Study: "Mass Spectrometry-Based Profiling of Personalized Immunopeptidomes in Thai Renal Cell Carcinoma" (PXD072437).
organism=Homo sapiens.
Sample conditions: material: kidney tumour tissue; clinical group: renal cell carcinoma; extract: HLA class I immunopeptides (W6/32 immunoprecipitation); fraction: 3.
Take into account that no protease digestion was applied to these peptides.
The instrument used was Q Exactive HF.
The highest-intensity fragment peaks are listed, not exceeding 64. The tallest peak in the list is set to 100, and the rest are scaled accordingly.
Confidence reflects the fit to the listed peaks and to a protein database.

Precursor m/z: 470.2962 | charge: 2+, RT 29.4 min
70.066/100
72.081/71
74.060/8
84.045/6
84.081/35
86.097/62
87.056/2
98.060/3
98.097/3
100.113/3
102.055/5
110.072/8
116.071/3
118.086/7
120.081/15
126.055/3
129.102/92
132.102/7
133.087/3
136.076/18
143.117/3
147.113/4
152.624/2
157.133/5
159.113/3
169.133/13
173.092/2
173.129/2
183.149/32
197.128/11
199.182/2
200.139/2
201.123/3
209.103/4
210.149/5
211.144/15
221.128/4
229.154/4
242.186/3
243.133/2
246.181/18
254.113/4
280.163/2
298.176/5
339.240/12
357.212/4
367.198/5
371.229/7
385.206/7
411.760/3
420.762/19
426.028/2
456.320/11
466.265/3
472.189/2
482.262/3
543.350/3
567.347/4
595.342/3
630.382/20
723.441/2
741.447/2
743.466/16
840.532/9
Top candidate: VPLSSPLKV
Assignment confidence: 0.99
Alternatives: -
PTMs: none
Calculated mass: 938.5801 Da
Cleavages seen: 7 of 8
Source protein: Ganglioside GM2 activator (GM2A, P17900)
Residues whose order the peaks leave open: P6-L7
Assignments:
mz,ion
70.066,imm P
72.081,imm V
84.081,imm K-NH3
86.097,imm L/I
118.086,y1
169.133,a2
173.129,internal LS-CO
183.149,internal PL-CO
197.128,b2
201.123,internal LS
211.144,internal PL
229.154,y2-NH3
242.186,internal LK
246.181,y2
280.163,internal PLS-H2O
298.176,internal PLS
339.240,internal PLK
385.206,internal PLSS
411.760,b8++
420.762,y8++
456.320,y4
466.265,b5-H2O
482.262,internal PLSSP
543.350,y5
595.342,internal PLSSPL
630.382,y6
743.466,y7